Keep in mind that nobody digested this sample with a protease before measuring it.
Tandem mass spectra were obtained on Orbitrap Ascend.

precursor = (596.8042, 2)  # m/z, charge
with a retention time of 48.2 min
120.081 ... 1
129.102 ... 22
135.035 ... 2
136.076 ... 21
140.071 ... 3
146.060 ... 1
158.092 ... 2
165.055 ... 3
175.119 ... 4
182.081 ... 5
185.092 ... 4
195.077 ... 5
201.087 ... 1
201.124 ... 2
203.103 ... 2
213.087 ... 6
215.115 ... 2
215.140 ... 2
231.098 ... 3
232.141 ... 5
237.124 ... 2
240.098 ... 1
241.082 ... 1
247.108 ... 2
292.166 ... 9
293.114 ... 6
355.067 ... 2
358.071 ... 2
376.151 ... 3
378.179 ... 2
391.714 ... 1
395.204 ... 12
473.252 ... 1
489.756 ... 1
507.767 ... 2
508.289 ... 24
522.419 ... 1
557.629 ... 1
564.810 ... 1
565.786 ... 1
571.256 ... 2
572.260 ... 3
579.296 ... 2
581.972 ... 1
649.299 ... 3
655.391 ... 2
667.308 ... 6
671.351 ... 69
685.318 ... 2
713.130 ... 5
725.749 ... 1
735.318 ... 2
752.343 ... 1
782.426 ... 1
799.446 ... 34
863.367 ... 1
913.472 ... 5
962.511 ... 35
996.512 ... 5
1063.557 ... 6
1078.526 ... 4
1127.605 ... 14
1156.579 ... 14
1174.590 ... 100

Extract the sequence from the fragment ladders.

The precursor at m/z 596.8042 with charge 2+ has a neutral mass of 1191.594 Da.

Reading the y ions from the C-terminus, with water plus a proton (19.018) as the start:
y1 175.119: +156.101 = R
y2 232.141: +57.022 = G
y3 395.204: +163.063 = Y
y4 508.289: +113.085 = L/I
y5 671.351: +163.062 = Y
y6 799.446: +128.095 = K
y7 962.511: +163.065 = Y
y8 1063.557: +101.046 = T
Mass difference, last y ion to MH+: 129.04 = E

b series, reading in from the N-terminus, initial value a proton (1.007):
b2 231.098: +230.091 = perhaps E + T, or M + V (order unknown)
b(n) 685.318: +454.220 = an open gap

Peptide: ETYKYLYGR | calculated mass: 1191.592 Da. The steps do not tell L from I, so the letters chosen there are not shown by the ladders.

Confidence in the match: 0.99
Assigned peaks: 175.119 is y1 | 232.141 is y2 | 395.204 is y3 | 508.289 is y4 | 671.351 is y5 | 799.446 is y6 | 962.511 is y7 | 1063.557 is y8 | 231.098 is b2 | 685.318 is b5 | 158.092 is y1-NH3 | 215.115 is y2-NH3 | 378.179 is y3-NH3 | 782.426 is y6-NH3 | 391.714 is y6-NH3++ | 213.087 is b2-H2O | 376.151 is b3-H2O | 667.308 is b5-H2O | 203.103 is a2 | 292.166 is YK internal | 136.076 is imm Y